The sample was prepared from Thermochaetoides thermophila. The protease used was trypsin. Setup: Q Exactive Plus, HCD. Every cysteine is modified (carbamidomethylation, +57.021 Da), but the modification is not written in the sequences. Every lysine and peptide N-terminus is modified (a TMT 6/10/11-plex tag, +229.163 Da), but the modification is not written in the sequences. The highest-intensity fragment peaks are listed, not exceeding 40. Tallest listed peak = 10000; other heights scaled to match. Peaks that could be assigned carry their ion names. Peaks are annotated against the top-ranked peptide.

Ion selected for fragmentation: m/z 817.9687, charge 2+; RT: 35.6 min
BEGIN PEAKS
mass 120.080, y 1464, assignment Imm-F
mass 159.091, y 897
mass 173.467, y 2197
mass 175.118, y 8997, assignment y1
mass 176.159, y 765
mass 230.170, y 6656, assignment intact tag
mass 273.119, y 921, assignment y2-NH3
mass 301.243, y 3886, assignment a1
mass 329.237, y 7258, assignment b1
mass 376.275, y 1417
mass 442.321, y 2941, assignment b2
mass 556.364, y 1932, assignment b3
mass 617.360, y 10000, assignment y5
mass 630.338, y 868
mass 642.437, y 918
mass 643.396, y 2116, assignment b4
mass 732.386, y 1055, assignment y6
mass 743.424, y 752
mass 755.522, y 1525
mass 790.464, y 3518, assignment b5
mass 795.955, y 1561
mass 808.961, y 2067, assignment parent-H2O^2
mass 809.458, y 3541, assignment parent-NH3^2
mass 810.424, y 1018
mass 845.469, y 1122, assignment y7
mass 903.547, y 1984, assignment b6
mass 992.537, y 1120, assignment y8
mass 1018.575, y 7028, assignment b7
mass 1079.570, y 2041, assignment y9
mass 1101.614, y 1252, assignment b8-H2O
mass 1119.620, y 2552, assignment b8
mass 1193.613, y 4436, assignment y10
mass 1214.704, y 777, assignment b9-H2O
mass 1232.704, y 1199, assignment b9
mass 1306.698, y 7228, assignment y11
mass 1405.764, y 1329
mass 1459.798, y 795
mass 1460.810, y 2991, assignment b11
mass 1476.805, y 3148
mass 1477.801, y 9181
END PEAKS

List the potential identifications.
VINSFIDTIIDR
Confidence: 0.99
Not ruled out: none

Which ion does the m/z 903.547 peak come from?
m/z 903.547, ion b6, the first 6 residues (VINSFI), charge 1+.

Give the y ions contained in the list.
y1, y5, y6, y7, y8, y9, y10 and y11.

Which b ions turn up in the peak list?
b1, b2, b3, b4, b5, b6, b7, b8, b9 and b11.

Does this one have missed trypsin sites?
Zero.